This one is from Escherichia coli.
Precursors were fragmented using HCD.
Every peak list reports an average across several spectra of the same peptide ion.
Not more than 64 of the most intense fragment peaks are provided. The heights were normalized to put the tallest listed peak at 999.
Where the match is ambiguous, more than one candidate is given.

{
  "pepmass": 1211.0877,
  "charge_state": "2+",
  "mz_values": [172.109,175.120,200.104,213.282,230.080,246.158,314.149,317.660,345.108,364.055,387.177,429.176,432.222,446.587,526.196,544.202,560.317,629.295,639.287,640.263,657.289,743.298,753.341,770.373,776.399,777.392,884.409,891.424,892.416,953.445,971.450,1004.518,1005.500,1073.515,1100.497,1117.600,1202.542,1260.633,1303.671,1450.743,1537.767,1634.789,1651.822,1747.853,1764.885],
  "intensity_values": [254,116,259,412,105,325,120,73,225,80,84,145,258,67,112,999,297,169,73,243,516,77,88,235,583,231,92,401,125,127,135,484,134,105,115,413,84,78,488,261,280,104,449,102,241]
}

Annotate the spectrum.
172.109 = a2, 175.120 = y1, 200.104 = b2, 230.080 = internal ND, 246.158 = y2, 314.149 = b3, 345.108 = internal NDD, 429.176 = b4, 432.222 = y4, 526.196 = b5-H2O, 544.202 = b5, 560.317 = y5, 629.295 = a6, 639.287 = b6-H2O, 640.263 = b6-NH3, 657.289 = b6, 753.341 = b7-NH3, 770.373 = b7, 776.399 = y7, 777.392 = y7 13C, 884.409 = b8, 891.424 = y8, 892.416 = y8 13C, 953.445 = b9-H2O, 971.450 = b9, 1004.518 = y9, 1100.497 = b10-H2O, 1117.600 = y10, 1303.671 = y11, 1450.743 = y12, 1537.767 = y13, 1634.789 = y14-NH3, 1651.822 = y14, 1764.885 = y15

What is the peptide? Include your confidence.
(cam)-AANDDLLNSFWLLDSEKGEAR
Confidence: 99%
Also possible: nothing close

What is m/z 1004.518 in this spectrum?
At m/z 1004.518 the ion is y9, which denotes the last 9 residues (LDSEKGEAR), charge 1+.